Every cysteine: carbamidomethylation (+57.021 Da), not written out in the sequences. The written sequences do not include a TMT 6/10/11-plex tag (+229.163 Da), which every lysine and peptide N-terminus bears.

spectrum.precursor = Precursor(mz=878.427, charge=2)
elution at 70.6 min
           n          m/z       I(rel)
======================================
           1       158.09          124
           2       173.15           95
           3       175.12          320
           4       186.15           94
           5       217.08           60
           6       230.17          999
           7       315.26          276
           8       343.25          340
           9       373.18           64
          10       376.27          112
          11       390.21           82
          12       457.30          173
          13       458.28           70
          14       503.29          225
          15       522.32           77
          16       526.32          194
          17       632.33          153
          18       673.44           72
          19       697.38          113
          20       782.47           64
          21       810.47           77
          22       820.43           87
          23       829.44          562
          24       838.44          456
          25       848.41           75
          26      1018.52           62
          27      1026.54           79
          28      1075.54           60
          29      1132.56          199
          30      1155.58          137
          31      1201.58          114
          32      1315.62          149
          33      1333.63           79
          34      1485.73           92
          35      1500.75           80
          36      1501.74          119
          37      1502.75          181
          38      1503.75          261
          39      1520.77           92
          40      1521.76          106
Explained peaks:
m/z 175.12: y1 +R
m/z 390.21: y4 +GSA
m/z 503.29: y5 +L
m/z 632.33: y6 +E
m/z 848.41: y8 +SE
m/z 1018.52: y10 +GL
m/z 1075.54: y11 +G
m/z 1132.56: y12 +G
m/z 343.25: b1 +L
m/z 457.30: b2 +N
m/z 158.09: y1-NH3
m/z 373.18: y4-NH3
m/z 1201.58: y13-H3PO4
m/z 1315.62: y14-H3PO4
m/z 526.32: b3-H3PO4
m/z 697.38: b6-H3PO4
m/z 810.47: b7-H3PO4
m/z 1026.54: b9-H3PO4
m/z 1155.58: b10-H3PO4
m/z 315.26: a1
m/z 829.44: p-H3PO4++
m/z 217.08: int. SE
m/z 230.17: whole tag
Match: LNS[Phospho]GGGLSEELGSAR
Probability correct: 0.99
Modified residues: phosphorylation on S3 | Backbone bonds with an ion: 10 of 14 | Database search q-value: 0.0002 | Protein: Histone-lysine N-methyltransferase EHMT2 (EHMT2, Q96KQ7) | Residues: 230-244 | Species: Homo sapiens | Order not fixed by the main ion series: G6-L7, S8-E9, G12-A14

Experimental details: Sample organism: Homo sapiens. Sample details: material: biliary tract cancer cells; strain: KKU-100; time: 15 min; extract: Fe(III)-IMAC phosphopeptide enrichment. Proteolytic enzyme: trypsin. The data come from Q Exactive.